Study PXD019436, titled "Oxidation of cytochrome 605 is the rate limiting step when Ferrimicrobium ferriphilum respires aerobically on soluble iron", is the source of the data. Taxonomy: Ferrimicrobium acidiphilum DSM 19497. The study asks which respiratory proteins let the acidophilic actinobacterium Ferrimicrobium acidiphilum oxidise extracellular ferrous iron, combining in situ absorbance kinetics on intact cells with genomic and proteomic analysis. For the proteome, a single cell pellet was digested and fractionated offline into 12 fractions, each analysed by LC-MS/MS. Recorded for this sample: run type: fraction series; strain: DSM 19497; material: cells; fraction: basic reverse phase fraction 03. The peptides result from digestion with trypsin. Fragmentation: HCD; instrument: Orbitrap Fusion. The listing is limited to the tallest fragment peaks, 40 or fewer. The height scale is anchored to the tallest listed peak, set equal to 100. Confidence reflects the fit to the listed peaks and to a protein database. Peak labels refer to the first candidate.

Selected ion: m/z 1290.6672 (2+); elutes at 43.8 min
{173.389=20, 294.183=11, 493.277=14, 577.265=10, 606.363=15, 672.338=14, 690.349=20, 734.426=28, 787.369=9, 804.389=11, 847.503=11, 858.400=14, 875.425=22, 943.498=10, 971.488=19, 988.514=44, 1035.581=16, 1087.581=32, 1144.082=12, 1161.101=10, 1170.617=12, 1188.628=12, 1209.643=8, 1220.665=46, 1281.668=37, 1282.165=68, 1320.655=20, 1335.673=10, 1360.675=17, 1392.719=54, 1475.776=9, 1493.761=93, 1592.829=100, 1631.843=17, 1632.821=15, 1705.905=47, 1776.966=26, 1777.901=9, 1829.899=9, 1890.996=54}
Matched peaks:
294.183 → y2 +FK
493.277 → y4 +QA
606.363 → y5 +L
734.426 → y7 +GA
847.503 → y8 +L
1035.581 → y10 +ST
1220.665 → y12 +GQ
1335.673 → y13 +D
1392.719 → y14 +G
1493.761 → y15 +T
1592.829 → y16 +V
1705.905 → y17 +I
1776.966 → y18 +A
1890.996 → y19 +N
577.265 → b5
690.349 → b6 +I
804.389 → b7 +N
875.425 → b8 +A
988.514 → b9 +I
1087.581 → b10 +V
1188.628 → b11 +T
1360.675 → b13 +GD
672.338 → b6-H2O
787.369 → b7-NH3
858.400 → b8-NH3
971.488 → b9-NH3
1170.617 → b11-H2O
1829.899 → b18-NH3
1281.668 → parent-H2O(2+)
1282.165 → parent-NH3(2+)
Match: YPNTTINAIVTGDGQSTLGALQAFK
Estimated confidence: 0.99
Close rivals: nothing close
Mods: none | Formula: C114H182N30O38 | Intensity explained: 87% | Source protein: Periplasmic binding protein domain-containing protein (FEAC_28220, A0A0D8FQN3) | Location: 261-285 | Measured neutral mass: 2579.320 Da | Order not fixed by the main ion series: Y1-T5, G14-Q15, S16-T17, G19-A20, Q22-A23, F24-K25